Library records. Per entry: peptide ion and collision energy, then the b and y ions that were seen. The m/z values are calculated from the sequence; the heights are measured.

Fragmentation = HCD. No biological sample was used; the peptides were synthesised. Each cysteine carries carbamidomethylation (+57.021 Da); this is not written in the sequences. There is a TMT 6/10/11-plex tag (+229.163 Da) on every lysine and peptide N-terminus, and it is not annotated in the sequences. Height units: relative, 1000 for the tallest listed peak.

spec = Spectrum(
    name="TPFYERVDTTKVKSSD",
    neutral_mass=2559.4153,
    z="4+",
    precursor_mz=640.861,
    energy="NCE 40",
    moz=[331.218, 512.277, 565.333, 575.339, 599.670, 608.347, 611.874, 619.324, 662.398, 665.367, 719.911, 738.402, 744.076, 764.435, 769.445, 867.445, 1067.083, 1122.615],
    abundance=[1000, 222, 333, 778, 111, 444, 222, 889, 1000, 222, 444, 556, 778, 333, 778, 222, 111, 111],
    ion=["b1", "b6^2", "y11^3", "b3", "b11^3", "y12^3", "y7^2", "b8^2", "y8^2", "y4", "y9^2", "b4", "y15^3", "y5", "y10^2", "b5", "y14^2", "b7"]
)

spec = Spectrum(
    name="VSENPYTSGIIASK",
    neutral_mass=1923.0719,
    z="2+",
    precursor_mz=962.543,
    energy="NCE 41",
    moz=[329.239, 376.276, 416.271, 463.308, 534.345, 545.313, 647.429, 659.356, 756.409, 760.513, 817.534, 904.567, 919.472, 1005.614, 1020.520, 1107.552, 1164.573, 1168.677, 1265.730, 1277.657, 1390.742],
    abundance=[660, 540, 470, 600, 530, 700, 350, 1000, 180, 80, 140, 160, 150, 110, 80, 50, 170, 30, 110, 60, 30],
    ion=["b1", "y1", "b2", "y2", "y3", "b3", "y4", "b4", "b5", "y5", "y6", "y7", "b6", "y8", "b7", "b8", "b9", "y9", "y10", "b10", "b11"]
)

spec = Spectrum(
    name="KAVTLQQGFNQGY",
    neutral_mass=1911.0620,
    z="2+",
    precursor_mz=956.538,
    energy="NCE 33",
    moz=[182.081, 239.103, 367.161, 481.204, 550.366, 587.428, 614.395, 628.273, 642.906, 658.465, 685.294, 716.440, 757.534, 773.461, 813.353, 837.491, 858.581, 866.001, 941.411, 971.665, 1099.724, 1227.782, 1284.804, 1431.872, 1545.915],
    abundance=[210, 40, 160, 120, 600, 340, 630, 20, 1000, 230, 30, 370, 330, 610, 30, 310, 260, 120, 20, 240, 340, 160, 110, 60, 30],
    ion=["y1", "y2", "y3", "y4", "b6^2", "b1", "b7^2", "y5", "b8^2", "b2", "y6", "b9^2", "b3", "b10^2", "y7", "b11^2", "b4", "b12^2", "y8", "b5", "b6", "b7", "b8", "b9", "b10"]
)

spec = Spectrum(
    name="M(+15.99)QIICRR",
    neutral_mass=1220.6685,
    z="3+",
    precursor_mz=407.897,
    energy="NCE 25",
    moz=[166.114, 175.119, 246.129, 302.671, 331.220, 359.213, 377.206, 423.242, 491.251, 505.264, 524.286, 604.335, 618.348, 731.432, 845.477],
    abundance=[62, 1000, 146, 167, 42, 229, 292, 458, 604, 875, 375, 333, 417, 42, 42],
    ion=["y2^2", "y1", "y3^2", "y4^2", "y2", "y5^2", "b1", "y6^2", "y3", "b2", "b6^2", "y4", "b3", "b4", "y6"]
)

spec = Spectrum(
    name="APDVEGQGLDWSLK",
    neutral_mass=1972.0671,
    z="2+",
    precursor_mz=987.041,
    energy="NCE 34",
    moz=[301.207, 376.276, 489.360, 513.287, 576.392, 612.355, 741.398, 762.471, 798.419, 836.941, 877.498, 926.478, 983.500, 990.582, 1047.604, 1096.584, 1211.611, 1232.684, 1361.726, 1460.795, 1672.874],
    abundance=[1000, 548, 226, 742, 290, 161, 258, 709, 65, 161, 161, 97, 65, 65, 161, 65, 258, 161, 65, 97, 97],
    ion=["b1", "y1", "y2", "b3", "y3", "b4", "b5", "y4", "b6", "y13^2", "y5", "b7", "b8", "y6", "y7", "b9", "b10", "y9", "y10", "y11", "y13"]
)

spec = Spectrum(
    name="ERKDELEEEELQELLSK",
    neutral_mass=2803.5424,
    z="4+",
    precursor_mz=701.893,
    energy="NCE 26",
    moz=[288.700, 345.242, 376.276, 463.308, 473.792, 494.303, 576.392, 582.637, 620.331, 663.018, 689.476, 706.032, 743.727, 781.421, 808.930, 810.432, 818.518, 873.452, 929.994, 946.577, 994.023, 1058.544, 1115.086],
    abundance=[40, 20, 180, 680, 20, 20, 430, 50, 80, 300, 120, 1000, 650, 170, 10, 60, 70, 60, 90, 10, 70, 220, 100],
    ion=["y3^2", "y4^2", "y1", "y2", "y6^2", "b4^2", "y3", "b10^3", "b11^3", "b12^3", "y4", "b13^3", "b14^3", "b15^3", "b9^2", "b16^3", "y5", "b10^2", "b11^2", "y6", "b12^2", "b13^2", "b14^2"]
)

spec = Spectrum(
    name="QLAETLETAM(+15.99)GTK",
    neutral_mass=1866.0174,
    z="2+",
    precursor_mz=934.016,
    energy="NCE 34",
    moz=[358.229, 376.276, 471.313, 477.323, 534.345, 542.350, 671.393, 681.380, 752.417, 772.440, 853.465, 885.524, 982.508, 1014.567, 1095.592, 1115.615, 1186.652, 1196.639, 1325.682, 1396.719, 1509.803],
    abundance=[1000, 650, 630, 140, 450, 460, 560, 80, 80, 390, 140, 280, 90, 310, 60, 150, 90, 50, 30, 40, 30],
    ion=["b1", "y1", "b2", "y2", "y3", "b3", "b4", "y4", "y5", "b5", "y6", "b6", "y7", "b7", "y8", "b8", "b9", "y9", "y10", "y11", "y12"]
)